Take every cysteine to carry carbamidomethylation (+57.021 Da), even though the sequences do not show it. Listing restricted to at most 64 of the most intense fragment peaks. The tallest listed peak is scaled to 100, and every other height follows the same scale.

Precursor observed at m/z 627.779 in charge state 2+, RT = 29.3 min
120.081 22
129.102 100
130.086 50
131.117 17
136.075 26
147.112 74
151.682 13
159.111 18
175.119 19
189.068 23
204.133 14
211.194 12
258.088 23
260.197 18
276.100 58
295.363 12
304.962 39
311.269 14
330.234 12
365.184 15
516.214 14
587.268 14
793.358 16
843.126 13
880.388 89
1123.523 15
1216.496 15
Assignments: 120.081: immonium F, 129.102: y1-H2O, 130.086: y1-NH3, 147.112: y1, 189.068: b2, 258.088: b3-H2O, 276.100: b3, 365.184: y3, 793.358: y7, 880.388: y8, 1123.523: y11
Proposed peptide: MGSVSSGFHSMK (near certain)
Modified residues: none
Formula: C52H83N15O17S2
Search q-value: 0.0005
Protein: HORMA domain-containing protein 2 (Hormad2, Q5SQP1)
Species: Mus musculus
Neutral mass: 1253.543 Da

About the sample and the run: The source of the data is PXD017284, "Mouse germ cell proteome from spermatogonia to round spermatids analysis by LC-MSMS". The material is from Mus musculus. Sample conditions: material: male germ cells; fraction: fraction 4. Cleavage enzyme: trypsin. Spectra from Q Exactive HF, fragmentation method HCD.